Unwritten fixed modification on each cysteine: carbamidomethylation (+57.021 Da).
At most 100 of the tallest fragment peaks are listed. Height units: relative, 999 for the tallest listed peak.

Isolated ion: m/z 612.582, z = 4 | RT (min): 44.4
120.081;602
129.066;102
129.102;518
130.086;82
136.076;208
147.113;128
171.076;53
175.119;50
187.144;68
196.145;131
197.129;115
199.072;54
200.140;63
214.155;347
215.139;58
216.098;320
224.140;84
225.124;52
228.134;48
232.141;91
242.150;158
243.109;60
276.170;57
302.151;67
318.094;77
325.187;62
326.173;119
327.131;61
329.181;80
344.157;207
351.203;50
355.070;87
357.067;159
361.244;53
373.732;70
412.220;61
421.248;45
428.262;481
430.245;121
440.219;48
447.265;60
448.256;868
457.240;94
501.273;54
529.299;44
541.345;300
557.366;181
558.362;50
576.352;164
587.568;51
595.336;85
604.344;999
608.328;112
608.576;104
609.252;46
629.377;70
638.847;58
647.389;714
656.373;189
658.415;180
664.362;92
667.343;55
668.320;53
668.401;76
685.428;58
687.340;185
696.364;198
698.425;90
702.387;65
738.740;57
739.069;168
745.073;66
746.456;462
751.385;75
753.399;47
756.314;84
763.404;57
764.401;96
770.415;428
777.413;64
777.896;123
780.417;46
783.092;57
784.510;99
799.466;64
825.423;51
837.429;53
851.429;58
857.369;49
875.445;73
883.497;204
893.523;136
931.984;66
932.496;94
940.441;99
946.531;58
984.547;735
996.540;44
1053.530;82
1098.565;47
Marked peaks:
mz,ion
147.113,y1
351.203,y3
448.256,y4
576.352,y5
647.389,y6
746.456,y7
373.732,y7 2+
893.523,y8
447.265,y8 2+
687.340,y12 2+
751.385,y13 2+
875.445,y15 2+
931.984,y16 2+
664.362,y17 3+
216.098,b2
344.157,b3
457.240,b4
698.425,b6
799.466,b7
946.531,b8
638.847,b11 2+
696.364,b12 2+
777.896,b13 2+
851.429,b14 2+
129.102,y1-H2O
130.086,y1-NH3
276.170,y2-H2O
430.245,y4-H2O
199.072,b2-NH3
327.131,b3-NH3
440.219,b4-NH3
529.299,b9-NH3 2+
608.328,precursor-NH3 4+
302.151,PGF internal
318.094,SDD internal
120.081,F immonium
136.076,Y immonium
608.576,precursor-NH3 4+ 13C
Possible identities:
#1 TNQIKITFKSDDYFVAKPGFK, 99%
PTMs: none
Explained intensity: 46%
Bond coverage: 17 of 20
Protein match: Platelet-derived growth factor D (PDGFD, Q9GZP0)
Location: 144-164
Taxon: Homo sapiens

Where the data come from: In terms of species, the sample is from Homo sapiens. Digestion: trypsin. Note that fragmentation was by HCD.